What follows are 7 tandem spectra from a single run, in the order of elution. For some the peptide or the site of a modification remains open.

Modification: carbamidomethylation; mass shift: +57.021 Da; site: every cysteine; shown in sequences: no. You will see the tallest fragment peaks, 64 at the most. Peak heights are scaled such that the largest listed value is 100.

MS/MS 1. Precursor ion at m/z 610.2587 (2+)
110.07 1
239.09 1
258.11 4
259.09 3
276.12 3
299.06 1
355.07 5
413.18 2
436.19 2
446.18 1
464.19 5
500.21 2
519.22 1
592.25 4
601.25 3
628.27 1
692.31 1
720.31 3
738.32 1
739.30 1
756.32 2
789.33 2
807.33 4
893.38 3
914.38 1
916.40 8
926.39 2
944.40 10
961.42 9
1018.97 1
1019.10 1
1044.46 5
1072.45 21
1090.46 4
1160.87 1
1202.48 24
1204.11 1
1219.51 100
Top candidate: [-17.0265]-QAGSHQQSHQE
Probability correct: 99%
Could also be: none close
Ions assigned: 110.07 immonium H | 258.11 y2-H2O | 259.09 y2-NH3 | 276.12 y2 | 413.18 y3 | 436.19 a5 | 446.18 b5-H2O | 464.19 b5 | 500.21 y4 | 519.22 y9 2+ | 592.25 b6 | 601.25 p-H2O 2+ | 628.27 y5 | 692.31 a7 | 720.31 b7 | 738.32 y6-H2O | 739.30 y6-NH3 | 756.32 y6 | 789.33 b8-H2O | 807.33 b8 | 893.38 y7 | 916.40 a9 | 926.39 b9-H2O | 944.40 b9 | 1044.46 a10 | 1072.45 b10 | 1090.46 y10-H2O | 1219.51 p

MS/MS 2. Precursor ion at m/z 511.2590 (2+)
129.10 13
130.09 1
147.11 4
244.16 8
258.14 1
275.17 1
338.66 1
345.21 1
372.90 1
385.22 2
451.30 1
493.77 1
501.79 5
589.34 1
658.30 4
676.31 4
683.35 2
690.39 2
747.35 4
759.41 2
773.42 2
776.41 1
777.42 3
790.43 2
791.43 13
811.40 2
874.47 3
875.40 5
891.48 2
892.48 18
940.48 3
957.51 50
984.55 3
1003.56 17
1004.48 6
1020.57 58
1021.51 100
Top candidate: M[+15.9949]PSTTGRQK
Probability correct: 90%
Could also be: none close
Ions assigned: 129.10 y1-H2O | 130.09 y1-NH3 | 147.11 y1 | 258.14 y2-NH3 | 275.17 y2 | 589.34 y5 | 683.35 b7-CH4SO | 690.39 y6 | 747.35 b7 | 759.41 y7-H2O | 777.42 y7 | 811.40 b8-CH4SO | 874.47 y8 | 875.40 b8 | 1021.51 p

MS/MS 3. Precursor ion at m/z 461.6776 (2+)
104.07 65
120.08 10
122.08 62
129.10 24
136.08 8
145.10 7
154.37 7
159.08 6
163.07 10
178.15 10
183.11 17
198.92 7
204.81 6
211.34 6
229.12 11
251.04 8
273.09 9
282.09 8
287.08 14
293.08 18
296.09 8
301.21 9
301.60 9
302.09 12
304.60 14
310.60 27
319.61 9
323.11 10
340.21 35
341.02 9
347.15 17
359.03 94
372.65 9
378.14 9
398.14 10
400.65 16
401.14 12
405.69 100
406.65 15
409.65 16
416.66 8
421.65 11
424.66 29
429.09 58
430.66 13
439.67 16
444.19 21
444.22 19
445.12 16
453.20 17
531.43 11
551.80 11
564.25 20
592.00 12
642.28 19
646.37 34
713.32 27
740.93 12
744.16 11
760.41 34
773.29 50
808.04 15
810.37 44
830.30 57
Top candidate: unknown

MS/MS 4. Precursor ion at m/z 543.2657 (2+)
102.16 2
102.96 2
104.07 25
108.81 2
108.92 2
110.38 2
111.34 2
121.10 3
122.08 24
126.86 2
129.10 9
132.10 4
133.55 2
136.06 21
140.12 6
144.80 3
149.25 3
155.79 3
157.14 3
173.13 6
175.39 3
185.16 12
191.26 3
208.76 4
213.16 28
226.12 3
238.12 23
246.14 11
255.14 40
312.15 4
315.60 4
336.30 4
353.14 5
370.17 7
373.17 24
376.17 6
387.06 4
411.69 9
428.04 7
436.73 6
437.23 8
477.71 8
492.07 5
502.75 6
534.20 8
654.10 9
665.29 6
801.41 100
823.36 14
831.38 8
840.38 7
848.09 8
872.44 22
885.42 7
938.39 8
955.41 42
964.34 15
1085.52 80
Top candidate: no reliable match

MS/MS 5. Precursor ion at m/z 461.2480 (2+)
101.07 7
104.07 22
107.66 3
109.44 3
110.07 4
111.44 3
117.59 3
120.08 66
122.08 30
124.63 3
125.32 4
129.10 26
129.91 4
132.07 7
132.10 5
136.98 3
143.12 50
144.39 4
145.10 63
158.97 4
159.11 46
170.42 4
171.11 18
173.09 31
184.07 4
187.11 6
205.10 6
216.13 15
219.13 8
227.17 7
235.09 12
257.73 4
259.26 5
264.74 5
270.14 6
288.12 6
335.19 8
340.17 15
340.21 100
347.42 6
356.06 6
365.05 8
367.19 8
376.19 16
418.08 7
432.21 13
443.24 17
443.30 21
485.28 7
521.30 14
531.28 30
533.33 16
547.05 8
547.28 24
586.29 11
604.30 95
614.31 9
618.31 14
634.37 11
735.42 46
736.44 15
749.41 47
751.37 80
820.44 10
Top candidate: TADTSKVSL
Probability correct: 98%
Could also be: none close
Ions assigned: 132.10 y1 | 145.10 a2 | 173.09 b2 | 219.13 y2 | 288.12 b3 | 432.21 int DTSK | 533.33 y5 | 634.37 y6 | 749.41 y7 | 820.44 y8

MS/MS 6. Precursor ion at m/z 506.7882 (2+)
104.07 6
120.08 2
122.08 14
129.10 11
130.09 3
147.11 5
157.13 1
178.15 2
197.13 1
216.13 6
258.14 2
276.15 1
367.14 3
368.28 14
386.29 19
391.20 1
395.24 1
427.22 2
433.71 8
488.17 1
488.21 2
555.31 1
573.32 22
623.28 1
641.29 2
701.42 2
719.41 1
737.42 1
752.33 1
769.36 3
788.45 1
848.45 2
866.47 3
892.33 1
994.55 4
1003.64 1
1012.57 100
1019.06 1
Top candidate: [-17.0265]-QLSKPSLEK
Probability correct: 98%
Could also be: none close
Ions assigned: 129.10 y1-H2O | 130.09 y1-NH3 | 147.11 y1 | 197.13 a2 | 258.14 y2-H2O | 276.15 y2 | 555.31 y5-H2O | 573.32 y5 | 701.42 y6 | 719.41 b7-H2O | 737.42 b7 | 788.45 y7 | 848.45 b8-H2O | 866.47 b8 | 1012.57 p

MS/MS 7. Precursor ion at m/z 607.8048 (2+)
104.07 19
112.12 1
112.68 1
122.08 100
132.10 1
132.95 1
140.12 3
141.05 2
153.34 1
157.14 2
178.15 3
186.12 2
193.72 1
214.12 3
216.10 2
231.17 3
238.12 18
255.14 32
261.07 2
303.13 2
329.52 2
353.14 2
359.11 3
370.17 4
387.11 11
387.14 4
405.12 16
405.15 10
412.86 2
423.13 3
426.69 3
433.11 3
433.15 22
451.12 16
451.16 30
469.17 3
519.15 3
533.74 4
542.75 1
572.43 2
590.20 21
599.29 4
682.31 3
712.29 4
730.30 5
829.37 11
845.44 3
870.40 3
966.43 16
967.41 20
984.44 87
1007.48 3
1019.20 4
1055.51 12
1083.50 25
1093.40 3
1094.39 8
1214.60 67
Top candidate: unassigned

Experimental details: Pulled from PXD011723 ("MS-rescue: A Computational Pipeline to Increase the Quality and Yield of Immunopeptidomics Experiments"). The specimen is from Homo sapiens. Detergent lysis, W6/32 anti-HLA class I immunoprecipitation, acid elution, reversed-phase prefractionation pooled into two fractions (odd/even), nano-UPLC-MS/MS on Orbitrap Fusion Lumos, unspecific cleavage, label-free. No protease was added before measurement. Source instrument: Orbitrap Fusion Lumos.